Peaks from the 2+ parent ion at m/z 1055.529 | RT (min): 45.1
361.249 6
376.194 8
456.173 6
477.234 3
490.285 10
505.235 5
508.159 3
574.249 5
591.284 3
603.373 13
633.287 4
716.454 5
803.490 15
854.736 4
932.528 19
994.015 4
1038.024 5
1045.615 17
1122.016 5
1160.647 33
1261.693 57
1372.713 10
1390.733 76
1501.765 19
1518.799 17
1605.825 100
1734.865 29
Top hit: EVFESQETDIESLLETLK (confidence 99%)
Modifications: none
Theoretical neutral mass: 2109.0365 Da
Explained intensity: 93%
Backbone bonds with an ion: 13 of 17
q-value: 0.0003
Precursor neutral mass: 2109.043 Da
Residues the ladder does not order: E1-F3, T16-K18
What each peak is:
y3: 361.249
b3: 376.194
a4: 477.234
y4: 490.285
b4: 505.235
b5-H2O: 574.249
y5: 603.373
y6: 716.454
y7: 803.490
y8: 932.528
y9: 1045.615
y10: 1160.647
y11: 1261.693
y12-H2O: 1372.713
y12: 1390.733
y13-NH3: 1501.765
y13: 1518.799
y14: 1605.825
y15: 1734.865

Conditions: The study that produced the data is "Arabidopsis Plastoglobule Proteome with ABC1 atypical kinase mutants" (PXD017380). The analysed material came from Arabidopsis thaliana. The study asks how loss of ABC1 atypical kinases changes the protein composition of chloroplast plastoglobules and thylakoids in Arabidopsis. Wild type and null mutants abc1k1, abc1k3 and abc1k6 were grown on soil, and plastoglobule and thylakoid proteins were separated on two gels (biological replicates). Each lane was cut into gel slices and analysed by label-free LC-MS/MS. Recorded for this sample: strain: Col-0; time: 2.5 weeks growth; medium: soil, 16 hour photoperiod. Proteolysis: trypsin. Run on Q Exactive.